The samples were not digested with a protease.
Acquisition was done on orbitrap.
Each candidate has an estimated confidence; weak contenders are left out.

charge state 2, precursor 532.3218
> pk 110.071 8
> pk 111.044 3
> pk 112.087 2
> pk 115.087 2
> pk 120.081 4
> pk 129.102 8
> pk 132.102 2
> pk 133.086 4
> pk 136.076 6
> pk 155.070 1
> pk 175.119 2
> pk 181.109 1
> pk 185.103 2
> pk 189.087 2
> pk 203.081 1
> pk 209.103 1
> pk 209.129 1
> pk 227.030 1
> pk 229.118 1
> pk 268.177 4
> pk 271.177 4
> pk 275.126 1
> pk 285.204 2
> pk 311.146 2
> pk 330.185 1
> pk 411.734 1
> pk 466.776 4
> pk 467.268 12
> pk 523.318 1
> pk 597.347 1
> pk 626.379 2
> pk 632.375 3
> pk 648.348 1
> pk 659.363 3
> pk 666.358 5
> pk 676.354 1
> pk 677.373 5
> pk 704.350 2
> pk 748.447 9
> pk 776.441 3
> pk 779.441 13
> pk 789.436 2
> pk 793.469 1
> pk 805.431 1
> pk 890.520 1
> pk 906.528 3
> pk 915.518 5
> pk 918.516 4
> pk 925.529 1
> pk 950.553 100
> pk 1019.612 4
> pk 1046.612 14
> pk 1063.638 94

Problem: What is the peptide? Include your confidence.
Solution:
* KRFSGTVRL - very strong

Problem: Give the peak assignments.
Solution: imm R-NH3 at 112.09; imm F at 120.08; y(1) at 132.10; b(2)-NH3 at 268.18; y(2)-NH3 at 271.18; b(2) at 285.20; b(6)-H2O^2 at 330.19; b(8)^2 at 466.78; precursor-H2O^2 at 523.32; y(6) at 632.38; b(6)-H2O at 659.36; b(6) at 677.37; a(7) at 748.45; b(7) at 776.44; y(7) at 779.44; b(8)-NH3 at 915.52; y(8)-NH3 at 918.52; precursor at 1063.64

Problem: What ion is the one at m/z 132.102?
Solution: The signal at m/z 132.102 is annotated y(1): the last residue (L), charge 1+.

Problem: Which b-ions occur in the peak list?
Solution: b2, b6, b7 and b8.

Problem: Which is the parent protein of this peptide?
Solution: Large ribosomal subunit protein uL1 (RPL10A, P62906), residues 47 to 55.

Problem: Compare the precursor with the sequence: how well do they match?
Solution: Theoretical m/z 532.3222; mass error -0.7 ppm.